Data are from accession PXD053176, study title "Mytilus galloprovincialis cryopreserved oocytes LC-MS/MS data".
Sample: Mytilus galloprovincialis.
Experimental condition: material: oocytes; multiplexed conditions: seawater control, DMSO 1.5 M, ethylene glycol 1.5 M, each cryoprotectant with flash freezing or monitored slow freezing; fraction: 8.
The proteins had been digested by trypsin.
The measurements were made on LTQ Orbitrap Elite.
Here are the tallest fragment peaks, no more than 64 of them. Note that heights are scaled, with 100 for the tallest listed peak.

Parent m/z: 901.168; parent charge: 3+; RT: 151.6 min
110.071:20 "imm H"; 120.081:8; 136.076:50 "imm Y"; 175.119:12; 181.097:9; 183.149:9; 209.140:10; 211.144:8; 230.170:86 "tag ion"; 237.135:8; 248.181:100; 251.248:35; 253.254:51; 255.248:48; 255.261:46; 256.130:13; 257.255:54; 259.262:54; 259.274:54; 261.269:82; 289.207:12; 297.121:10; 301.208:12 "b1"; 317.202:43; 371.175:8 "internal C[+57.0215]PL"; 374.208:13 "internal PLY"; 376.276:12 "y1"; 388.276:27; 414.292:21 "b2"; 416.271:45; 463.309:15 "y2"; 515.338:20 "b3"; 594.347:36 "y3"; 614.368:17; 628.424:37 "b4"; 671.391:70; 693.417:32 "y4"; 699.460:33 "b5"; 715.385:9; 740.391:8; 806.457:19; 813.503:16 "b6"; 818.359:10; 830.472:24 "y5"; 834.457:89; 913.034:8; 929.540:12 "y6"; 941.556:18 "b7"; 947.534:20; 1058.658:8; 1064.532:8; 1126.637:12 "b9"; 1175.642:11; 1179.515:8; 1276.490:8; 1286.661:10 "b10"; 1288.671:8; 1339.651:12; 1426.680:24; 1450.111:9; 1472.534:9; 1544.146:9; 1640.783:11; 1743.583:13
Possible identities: {"[+229.1629]-AITLANQANC[+57.0215]PLYIVHVMSK[+229.1629]": "confident"}
PTMs: a TMT 6/10/11-plex tag on the N-terminus, carbamidomethylation on C10 and a TMT 6/10/11-plex tag on K20 | Molecular formula: C115[13C]8H203N29[15N]2O32S2 | Share of listed intensity explained: 30% | Cleavages seen: 15 of 19 | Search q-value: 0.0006 | Source protein: dihydropyrimidinase (MGAL_10B083983, A0A8B6H9E3) | Organism: Mytilus galloprovincialis | Observed mass: 2700.482 Da